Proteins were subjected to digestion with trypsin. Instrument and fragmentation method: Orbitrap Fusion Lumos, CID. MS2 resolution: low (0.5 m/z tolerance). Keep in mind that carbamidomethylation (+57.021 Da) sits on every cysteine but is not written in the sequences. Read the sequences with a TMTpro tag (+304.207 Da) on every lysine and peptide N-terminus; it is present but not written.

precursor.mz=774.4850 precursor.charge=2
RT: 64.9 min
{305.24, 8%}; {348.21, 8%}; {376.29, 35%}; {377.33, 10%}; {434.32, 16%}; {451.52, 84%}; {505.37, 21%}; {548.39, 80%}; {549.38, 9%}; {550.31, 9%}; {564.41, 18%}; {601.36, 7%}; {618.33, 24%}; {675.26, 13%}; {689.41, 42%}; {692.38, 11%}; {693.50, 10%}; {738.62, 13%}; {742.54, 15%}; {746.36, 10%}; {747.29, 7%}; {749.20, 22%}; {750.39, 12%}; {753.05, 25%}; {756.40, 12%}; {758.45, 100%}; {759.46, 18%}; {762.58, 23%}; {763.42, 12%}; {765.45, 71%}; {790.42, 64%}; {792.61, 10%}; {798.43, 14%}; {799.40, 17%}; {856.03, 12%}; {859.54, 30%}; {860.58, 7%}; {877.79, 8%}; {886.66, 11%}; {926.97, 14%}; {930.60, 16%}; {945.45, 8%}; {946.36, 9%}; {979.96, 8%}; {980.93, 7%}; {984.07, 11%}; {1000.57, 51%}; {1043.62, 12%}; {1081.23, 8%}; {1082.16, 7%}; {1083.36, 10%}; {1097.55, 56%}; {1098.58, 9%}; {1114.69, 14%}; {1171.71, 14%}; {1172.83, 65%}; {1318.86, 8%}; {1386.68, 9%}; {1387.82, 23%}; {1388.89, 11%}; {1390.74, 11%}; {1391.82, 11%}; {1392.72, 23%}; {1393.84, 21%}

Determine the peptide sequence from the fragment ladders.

The precursor's neutral mass is 1546.955 Da, given m/z 774.4850 and charge 2+.

Reading the y ions from the C-terminus, with water plus a proton (19.018) as the start:
y2 548.39: +529.37 = possibly K(+304.21) + P
y4 758.45: +210.06 = possibly L/I + P
y5 859.54: +101.09 = T
y6 930.60: +71.06 = A
y7 1043.62: +113.02 = L/I
y8 1114.69: +71.07 = A
What is left from the last y ion to MH+: 433.27 = E with the terminal +304.21

b series | from N-terminus | start H+ (1.007):
b2 505.37: +504.36 = possibly A + E, or L/I + S, or T + V, after taking off the terminal +304.21
b3 618.33: +112.96 = L/I
b4 689.41: +71.08 = A
b5 790.42: +101.01 = T
b7 1000.57: +210.15 = possibly L/I + P
b8 1097.55: +96.98 = P
Delta (MH+ - H2O - last b): 432.40 = K(+304.21)

From these steps alone: EALAT[210.15 Da]PK. Each L may be isoleucine.

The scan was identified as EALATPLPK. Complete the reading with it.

- PL: calculated 210.137, observed 210.15
Peptide mass: 1546.958 Da (calculated).

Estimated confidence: 0.99
Peaks accounted for: {"b1 or y1-17": 434.32, "b2": 505.37, "y2": 548.39, "y2 M+1": 549.38, "b3-17": 601.36, "b3": 618.33, "b4": 689.41, "y4": 758.45, "y4 M+1": 759.46, "p-18^2+": 765.45, "b5": 790.42, "y5": 859.54, "y5 M+1": 860.58, "y6": 930.60, "b7": 1000.57, "y7": 1043.62, "b8": 1097.55, "b8 M+1": 1098.58, "y8": 1114.69}